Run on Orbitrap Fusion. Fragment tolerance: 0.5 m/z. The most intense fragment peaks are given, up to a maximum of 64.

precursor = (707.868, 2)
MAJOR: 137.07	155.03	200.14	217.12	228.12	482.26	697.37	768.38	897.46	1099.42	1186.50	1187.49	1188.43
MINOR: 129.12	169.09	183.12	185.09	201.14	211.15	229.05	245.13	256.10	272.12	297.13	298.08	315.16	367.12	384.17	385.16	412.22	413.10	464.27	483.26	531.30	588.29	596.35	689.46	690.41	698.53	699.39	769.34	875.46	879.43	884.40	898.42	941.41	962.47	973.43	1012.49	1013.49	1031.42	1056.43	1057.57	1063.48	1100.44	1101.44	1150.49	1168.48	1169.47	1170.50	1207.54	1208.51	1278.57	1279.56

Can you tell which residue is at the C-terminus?
Lysine (K).

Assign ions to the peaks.
137.07 y1-H2O, 155.03 y1, 256.10 y2, 367.12 y3-NH3, 384.17 y3, 531.30 y4, 588.29 y5, 689.46 y6, 690.41 y6 iso1, 875.46 y7, 884.40 b9, 962.47 y8, 1031.42 b10, 1063.48 y9, 1150.49 y10, 1207.54 y11, 1208.51 y11 iso1, 1278.57 y12, 1279.56 y12 iso1

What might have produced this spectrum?
K[Label:13C(6)15N(2)]AGSTSWTGFQTK[Label:13C(6)15N(2)]
ID confidence: 99%
Other candidates: none

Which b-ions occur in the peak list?
b9 and b10.

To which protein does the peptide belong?
RNA-binding protein 28 (RBM28, Q9NW13), residues 641 to 653.

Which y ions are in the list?
y1, y2, y3, y4, y5, y6, y7, y8, y9, y10, y11 and y12.

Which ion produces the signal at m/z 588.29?
What appears at m/z 588.29 is y5, namely the last 5 residues (GFQTK), charge 1+.